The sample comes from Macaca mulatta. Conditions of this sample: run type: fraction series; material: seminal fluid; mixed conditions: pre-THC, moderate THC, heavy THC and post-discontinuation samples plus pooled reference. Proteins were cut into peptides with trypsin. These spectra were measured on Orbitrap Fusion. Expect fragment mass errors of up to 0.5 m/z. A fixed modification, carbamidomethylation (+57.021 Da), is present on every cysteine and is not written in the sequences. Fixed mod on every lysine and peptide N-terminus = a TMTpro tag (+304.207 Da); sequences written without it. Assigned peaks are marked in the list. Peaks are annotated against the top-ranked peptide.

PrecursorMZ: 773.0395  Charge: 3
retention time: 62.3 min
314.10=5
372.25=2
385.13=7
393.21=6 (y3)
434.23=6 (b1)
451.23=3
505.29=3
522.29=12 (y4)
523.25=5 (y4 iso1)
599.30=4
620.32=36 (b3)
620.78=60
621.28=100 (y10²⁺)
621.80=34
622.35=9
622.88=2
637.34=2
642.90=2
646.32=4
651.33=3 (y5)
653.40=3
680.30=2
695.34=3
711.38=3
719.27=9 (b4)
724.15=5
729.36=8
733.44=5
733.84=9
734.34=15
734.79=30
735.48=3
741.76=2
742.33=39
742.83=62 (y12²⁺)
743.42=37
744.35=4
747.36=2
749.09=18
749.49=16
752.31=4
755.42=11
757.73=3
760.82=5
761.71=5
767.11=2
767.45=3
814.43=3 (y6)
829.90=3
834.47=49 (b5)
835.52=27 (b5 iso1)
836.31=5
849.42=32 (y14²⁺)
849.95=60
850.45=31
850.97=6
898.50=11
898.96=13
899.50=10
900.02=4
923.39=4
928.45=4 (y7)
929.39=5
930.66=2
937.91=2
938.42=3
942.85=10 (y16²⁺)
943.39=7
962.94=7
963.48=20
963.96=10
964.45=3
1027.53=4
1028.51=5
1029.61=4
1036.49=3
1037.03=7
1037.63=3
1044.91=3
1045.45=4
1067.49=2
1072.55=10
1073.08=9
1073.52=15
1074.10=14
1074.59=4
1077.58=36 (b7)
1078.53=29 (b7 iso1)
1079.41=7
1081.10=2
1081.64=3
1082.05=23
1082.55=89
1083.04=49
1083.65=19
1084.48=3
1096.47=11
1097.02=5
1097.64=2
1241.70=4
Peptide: EADVDQDGRVNYEEFAR (confidence 0.99)
Mods: only the fixed ones
Chemical formula: C92[13C]7H150N26[15N]2O36
Calculated mass: 2316.0943 Da
Intensity explained: 32%
Bonds covered: 10 of 16
Source protein: Calmodulin like 5 (CALML5, F7HMI0)
Residues: 125-141
Neutral mass: 2316.097 Da